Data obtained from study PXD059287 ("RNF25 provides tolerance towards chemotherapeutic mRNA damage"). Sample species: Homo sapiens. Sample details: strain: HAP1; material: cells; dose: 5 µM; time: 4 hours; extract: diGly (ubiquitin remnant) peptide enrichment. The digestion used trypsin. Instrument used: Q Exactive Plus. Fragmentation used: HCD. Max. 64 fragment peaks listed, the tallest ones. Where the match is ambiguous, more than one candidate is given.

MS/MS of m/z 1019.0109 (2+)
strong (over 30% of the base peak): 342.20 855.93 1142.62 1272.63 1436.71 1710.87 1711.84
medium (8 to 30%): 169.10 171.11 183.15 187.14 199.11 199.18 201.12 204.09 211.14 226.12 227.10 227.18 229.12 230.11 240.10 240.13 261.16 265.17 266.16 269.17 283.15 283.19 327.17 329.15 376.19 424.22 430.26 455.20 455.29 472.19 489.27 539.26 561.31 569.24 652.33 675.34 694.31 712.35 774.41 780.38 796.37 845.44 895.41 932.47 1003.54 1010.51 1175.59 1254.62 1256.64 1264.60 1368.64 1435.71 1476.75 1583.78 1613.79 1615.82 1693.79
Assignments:
- a(2), 171.11
- b(2), 199.11
- y(2)-H2O, 265.17
- y(2)-NH3, 266.16
- y(2), 283.19
- b(3), 327.17
- b(4), 424.22
- y(3), 430.26
- int. PEMN, 472.19
- int. PPEMN, 569.24
- y(5), 675.34
- y(6), 774.41
- y(7), 845.44
- y(15)++, 855.93
- b(8), 895.41
- y(8), 932.47
- precursor-NH3++, 1010.51
- y(10), 1142.62
- y(11), 1256.64
- y(14), 1613.79
- y(15)-NH3, 1693.79
- y(15), 1710.87
Suggested sequence: TPQPPEMNPLSAVNMFQK(+8)
Chance of being right: 99%
Molecular formula: C83[13C]6H141N21[15N]2O27S2
Monoisotopic mass: 2035.9951 Da
Error: +6.0 ppm
Matched intensity: 37%
Backbone bonds with an ion: 11 of 17
Protein match: GAS2-like protein 3 (GAS2L3, Q86XJ1)
Species: Homo sapiens
Neutral mass: 2036.007 Da